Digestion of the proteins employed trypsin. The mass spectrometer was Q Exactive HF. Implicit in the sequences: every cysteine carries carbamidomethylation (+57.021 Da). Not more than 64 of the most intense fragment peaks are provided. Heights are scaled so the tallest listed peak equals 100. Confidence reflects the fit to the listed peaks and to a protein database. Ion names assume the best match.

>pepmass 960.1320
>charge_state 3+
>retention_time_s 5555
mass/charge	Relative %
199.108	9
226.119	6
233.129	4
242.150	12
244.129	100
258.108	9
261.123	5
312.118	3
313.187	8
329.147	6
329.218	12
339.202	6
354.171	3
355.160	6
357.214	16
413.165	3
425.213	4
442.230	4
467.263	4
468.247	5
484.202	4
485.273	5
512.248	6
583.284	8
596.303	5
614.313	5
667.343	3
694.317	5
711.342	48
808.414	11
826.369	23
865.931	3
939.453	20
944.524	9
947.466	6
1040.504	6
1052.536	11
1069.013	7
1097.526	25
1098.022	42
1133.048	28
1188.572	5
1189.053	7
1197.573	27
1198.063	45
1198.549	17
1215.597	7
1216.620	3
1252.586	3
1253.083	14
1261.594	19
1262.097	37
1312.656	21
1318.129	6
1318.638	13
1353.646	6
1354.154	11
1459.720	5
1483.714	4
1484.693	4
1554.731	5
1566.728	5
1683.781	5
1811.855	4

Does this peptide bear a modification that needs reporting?
No reportable modification.

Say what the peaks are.
y3+ 425.21, y4+ 512.25, y5+ 583.28, y6+ 711.34, y7+ 826.37, y8+ 939.45, y9+ 1052.54, y10+ 1215.60, y11+ 1312.66, y12+ 1459.72, y13++ 808.41, y14++ 865.93, y15++ 947.47, y16++ 1040.50, y17++ 1069.01, y18++ 1097.53, y19++ 1133.05, y20++ 1197.57, y21++ 1261.59, y22++ 1318.13, y23++ 1353.65, b3+ 244.13, b4+ 357.21, b5+ 485.27, b6+ 614.31, b14+ 1566.73, y6-NH3+ 694.32, y20-H2O++ 1188.57, y20-NH3++ 1189.05, y21-H2O++ 1252.59, y21-NH3++ 1253.08, b3-H2O+ 226.12, b4-H2O+ 339.20, b5-H2O+ 467.26, b5-NH3+ 468.25, b6-H2O+ 596.30, b7-H2O+ 667.34, a4+ 329.22, PY-CO internal 233.13, LQ internal 242.15, QE internal 258.11, PY internal 261.12, ALQ internal 313.19, QEA internal 329.15, ALQE internal 442.23, y18++ isotope 1098.02, y21++ isotope 1262.10, y22++ isotope 1318.64, y23++ isotope 1354.15

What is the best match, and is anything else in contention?
TAALQEAGGWYDRFPYLIDQASYSR
ID confidence: 99%

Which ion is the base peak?
The peak at m/z 244.129 belongs to b3+, i.e. the first 3 residues (TAA), charge 1+.